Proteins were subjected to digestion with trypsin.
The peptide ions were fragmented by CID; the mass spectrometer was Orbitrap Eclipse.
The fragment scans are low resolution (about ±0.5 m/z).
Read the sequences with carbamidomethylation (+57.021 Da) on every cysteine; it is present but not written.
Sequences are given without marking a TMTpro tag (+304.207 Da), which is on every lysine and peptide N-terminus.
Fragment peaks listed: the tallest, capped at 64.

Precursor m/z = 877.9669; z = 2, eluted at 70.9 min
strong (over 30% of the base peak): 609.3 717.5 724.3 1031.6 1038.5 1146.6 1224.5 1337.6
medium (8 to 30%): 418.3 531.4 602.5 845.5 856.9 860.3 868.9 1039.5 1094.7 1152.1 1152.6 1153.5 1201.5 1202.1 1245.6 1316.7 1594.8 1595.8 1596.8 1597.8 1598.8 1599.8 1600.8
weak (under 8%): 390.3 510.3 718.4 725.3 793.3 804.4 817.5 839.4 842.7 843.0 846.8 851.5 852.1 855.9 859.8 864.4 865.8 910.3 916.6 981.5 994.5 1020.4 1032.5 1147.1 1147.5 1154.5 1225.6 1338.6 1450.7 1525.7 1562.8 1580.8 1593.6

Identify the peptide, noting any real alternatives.
LLADGAADDVATYR (99%)

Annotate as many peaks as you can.
390.3 a1; 418.3 b1; 510.3 y4; 531.4 b2; 602.5 b3; 609.3 y5; 717.5 b4; 718.4 b4 isotope; 724.3 y6; 725.3 y6 isotope; 817.5 a6; 839.4 y7; 845.5 b6; 868.9 precursor-H2O++; 910.3 y8; 916.6 b7; 981.5 y9; 1020.4 y10-H2O; 1031.6 b8; 1032.5 b8 isotope; 1038.5 y10; 1039.5 y10 isotope; 1146.6 b9; 1153.5 y11; 1154.5 y11 isotope; 1224.5 y12; 1225.6 y12 isotope; 1245.6 b10; 1316.7 b11; 1337.6 y13; 1338.6 y13 isotope; 1562.8 b13-H2O; 1580.8 b13